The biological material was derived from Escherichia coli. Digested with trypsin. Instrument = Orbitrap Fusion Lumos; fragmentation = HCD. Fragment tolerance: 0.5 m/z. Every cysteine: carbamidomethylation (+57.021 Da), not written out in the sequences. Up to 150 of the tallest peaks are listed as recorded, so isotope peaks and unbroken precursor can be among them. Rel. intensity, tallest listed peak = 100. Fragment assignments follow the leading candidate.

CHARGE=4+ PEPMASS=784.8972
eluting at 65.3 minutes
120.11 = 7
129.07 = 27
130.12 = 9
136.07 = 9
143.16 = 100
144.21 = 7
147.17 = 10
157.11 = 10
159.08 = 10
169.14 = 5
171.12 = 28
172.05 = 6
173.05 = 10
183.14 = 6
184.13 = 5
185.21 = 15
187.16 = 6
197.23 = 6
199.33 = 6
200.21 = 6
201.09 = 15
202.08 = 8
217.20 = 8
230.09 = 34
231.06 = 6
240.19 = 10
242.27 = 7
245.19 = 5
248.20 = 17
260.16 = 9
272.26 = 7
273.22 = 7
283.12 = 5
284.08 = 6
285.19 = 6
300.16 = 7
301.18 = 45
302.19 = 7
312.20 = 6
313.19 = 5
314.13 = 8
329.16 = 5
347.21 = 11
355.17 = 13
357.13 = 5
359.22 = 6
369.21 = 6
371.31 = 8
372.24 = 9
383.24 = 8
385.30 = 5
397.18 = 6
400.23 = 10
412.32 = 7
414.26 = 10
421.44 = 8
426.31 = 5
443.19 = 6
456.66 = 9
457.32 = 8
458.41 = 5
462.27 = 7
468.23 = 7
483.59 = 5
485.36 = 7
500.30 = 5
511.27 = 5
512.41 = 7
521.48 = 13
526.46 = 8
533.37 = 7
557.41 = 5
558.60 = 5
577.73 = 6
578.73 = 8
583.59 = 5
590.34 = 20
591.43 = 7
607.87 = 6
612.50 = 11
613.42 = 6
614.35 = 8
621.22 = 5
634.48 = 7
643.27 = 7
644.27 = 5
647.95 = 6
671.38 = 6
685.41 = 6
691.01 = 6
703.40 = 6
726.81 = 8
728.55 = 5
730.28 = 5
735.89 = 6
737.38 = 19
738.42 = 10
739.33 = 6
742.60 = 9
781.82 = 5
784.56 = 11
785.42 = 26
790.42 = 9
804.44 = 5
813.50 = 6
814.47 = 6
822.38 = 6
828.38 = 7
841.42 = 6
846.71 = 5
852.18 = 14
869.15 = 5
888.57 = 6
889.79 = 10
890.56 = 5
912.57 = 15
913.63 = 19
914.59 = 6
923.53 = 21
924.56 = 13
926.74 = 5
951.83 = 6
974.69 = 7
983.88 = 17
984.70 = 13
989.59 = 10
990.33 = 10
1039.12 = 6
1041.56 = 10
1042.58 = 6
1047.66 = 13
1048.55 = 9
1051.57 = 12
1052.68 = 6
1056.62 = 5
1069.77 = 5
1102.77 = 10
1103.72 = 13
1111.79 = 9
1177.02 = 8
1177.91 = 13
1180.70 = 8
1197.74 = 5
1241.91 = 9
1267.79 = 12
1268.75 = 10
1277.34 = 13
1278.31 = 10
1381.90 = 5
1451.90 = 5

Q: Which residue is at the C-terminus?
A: It is lysine (K).

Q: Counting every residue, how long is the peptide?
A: Number of residues: 29.

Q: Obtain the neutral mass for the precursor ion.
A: Taking the proton mass 1.00728 off the m/z and then multiplying by 4 gives 3135.560 Da.

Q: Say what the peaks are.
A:
mz,ion
147.17,y1 +K
248.20,y2 +T
347.21,y3 +V
533.37,y5 +AD
590.34,y6 +G
737.38,y7 +F
923.53,y8 +W
1051.57,y9 +K
526.46,y9^2
1180.70,y10 +E
1267.79,y11 +S
790.42,y14^2 +QAL
1047.66,y19^2
1111.79,y20^2 +Q
1241.91,y22^2 +EM
1277.34,y23^2 +A
889.79,y24^3 +I
989.59,y27^3 +NDA
171.12,b2 +AV
400.23,b4 +ND
230.09,y2-H2O
1102.77,y20-H2O^2
383.24,b4-NH3
143.16,a2
372.24,a4
120.11,imm(F)
159.08,imm(W)
591.43,y6+i
738.42,y7+i
924.56,y8+i
1052.68,y9+i
1268.75,y11+i

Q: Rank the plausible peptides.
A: AVNDAIAEMQKDGTLQALSEKWFGADVTK (confidence 99%)

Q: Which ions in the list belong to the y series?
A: y1, y2, y3, y5, y6, y7, y8, y9, y10, y11, y14, y19, y20, y22, y23, y24 and y27.

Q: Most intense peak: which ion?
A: The m/z 143.16 peak is a2, meaning the first 2 residues (AV), charge 1+, minus CO.

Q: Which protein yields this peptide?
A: L-cystine-binding protein TcyJ (tcyJ, P0AEM9), residues 238 to 266.

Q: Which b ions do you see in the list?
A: b2 and b4.